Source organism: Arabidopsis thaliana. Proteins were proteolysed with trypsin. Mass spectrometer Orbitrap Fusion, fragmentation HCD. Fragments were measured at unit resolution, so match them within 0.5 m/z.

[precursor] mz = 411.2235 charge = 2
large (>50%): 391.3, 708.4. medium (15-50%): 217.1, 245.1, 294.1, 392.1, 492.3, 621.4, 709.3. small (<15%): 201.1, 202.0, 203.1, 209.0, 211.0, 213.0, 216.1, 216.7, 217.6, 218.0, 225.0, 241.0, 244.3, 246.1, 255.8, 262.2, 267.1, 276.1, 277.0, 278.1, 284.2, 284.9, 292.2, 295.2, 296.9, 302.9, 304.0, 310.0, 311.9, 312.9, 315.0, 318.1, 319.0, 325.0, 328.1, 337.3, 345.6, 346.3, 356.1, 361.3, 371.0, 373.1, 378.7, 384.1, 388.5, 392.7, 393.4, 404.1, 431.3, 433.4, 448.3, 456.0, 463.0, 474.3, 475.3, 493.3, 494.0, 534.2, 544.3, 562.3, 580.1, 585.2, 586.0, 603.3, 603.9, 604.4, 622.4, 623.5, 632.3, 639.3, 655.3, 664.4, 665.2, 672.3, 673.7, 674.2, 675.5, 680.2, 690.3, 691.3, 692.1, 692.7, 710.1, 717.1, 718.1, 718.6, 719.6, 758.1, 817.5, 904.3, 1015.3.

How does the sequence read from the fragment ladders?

With m/z 411.2235 and charge 2+, the precursor has a neutral mass of 820.432 Da.

y ladder, starting at 19.018 for water plus a proton, read from the C-terminus:
y2 294.1: +275.1 = a gap that could be F + K/Q, or K/Q + M(+15.99)
y3 391.3: +97.2 = P
y4 492.3: +101.0 = T
y5 621.4: +129.1 = E
y6 708.4: +87.0 = S
Delta (MH+ - last y): 113.0 = L/I

Partial sequence: LSETP{275.1}. L = Leu or Ile.

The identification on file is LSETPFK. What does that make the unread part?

275.1: FK, 275.163 by calculation
Calculated mass 820.433 Da; observed 820.432 Da.

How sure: 99%
Fragment annotation: 391.3 is y3 | 708.4 is y6 | 709.3 is y6 isotope | 492.3 is y4 | 392.1 is y3 isotope | 294.1 is y2 | 621.4 is y5 | 603.3 is y5-H2O | 690.3 is y6-H2O | 474.3 is y4-H2O | 201.1 is b2 | 493.3 is y4 isotope | 622.4 is y5 isotope